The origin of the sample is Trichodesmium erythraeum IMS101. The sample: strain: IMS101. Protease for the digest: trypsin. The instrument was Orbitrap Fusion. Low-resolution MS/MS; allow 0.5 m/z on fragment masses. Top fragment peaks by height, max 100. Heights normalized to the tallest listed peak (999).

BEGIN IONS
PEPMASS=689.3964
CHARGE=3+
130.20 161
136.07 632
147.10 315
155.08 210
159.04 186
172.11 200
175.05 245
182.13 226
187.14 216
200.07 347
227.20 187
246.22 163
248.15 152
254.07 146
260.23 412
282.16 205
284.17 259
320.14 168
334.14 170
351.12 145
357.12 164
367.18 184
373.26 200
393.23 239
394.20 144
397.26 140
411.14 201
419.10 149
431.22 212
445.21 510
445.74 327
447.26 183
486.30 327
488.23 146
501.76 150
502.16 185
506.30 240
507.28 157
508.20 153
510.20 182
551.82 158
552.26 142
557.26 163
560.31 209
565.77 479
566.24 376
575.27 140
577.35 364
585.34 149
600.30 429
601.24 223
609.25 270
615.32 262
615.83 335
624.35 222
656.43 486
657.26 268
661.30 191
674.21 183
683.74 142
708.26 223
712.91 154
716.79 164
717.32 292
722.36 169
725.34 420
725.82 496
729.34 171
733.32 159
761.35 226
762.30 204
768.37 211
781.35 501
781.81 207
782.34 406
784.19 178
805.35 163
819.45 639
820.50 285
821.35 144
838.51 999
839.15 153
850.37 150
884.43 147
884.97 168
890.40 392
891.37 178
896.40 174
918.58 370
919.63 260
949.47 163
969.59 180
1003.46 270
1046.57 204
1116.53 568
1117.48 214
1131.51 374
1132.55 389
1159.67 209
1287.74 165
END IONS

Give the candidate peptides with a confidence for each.
QAVSQQHQLQVYGILLLK
Certainty: confident
Alternatives: n/a

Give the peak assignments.
136.07 -> imm(Y), 147.10 -> y(1)+, 172.11 -> a(2)+, 187.14 -> y(3)++, 200.07 -> b(2)+, 260.23 -> y(2)+, 282.16 -> b(3)-NH3+, 373.26 -> y(3)+, 486.30 -> y(4)+, 501.76 -> b(9)-H2O++, 565.77 -> b(10)-H2O++, 575.27 -> b(10)++, 615.32 -> b(11)-H2O++, 624.35 -> b(11)++ or b(6)-H2O+, 656.43 -> y(6)+, 657.26 -> y(6)+ iso1, 712.91 -> y(12)++, 725.34 -> b(13)-H2O++, 761.35 -> b(7)-H2O+, 819.45 -> y(7)+, 820.50 -> y(7)+ iso1, 838.51 -> b(15)-H2O++, 884.97 -> y(15)++, 890.40 -> b(8)-NH3+, 891.37 -> b(8)-NH3+ iso1, 918.58 -> y(8)+, 919.63 -> y(8)+ iso1, 969.59 -> y(17)++, 1046.57 -> y(9)+, 1159.67 -> y(10)+, 1287.74 -> y(11)+

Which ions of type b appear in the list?
b2 and b10.

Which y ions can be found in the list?
y1, y2, y3, y4, y6, y7, y8, y9, y10, y11, y12, y15 and y17.

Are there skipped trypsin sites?
None present.

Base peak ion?
Ion b(15)-H2O++ is the peak at m/z 838.51: the first 15 residues (QAVSQQHQLQVYGIL), charge 2+ after loss of water.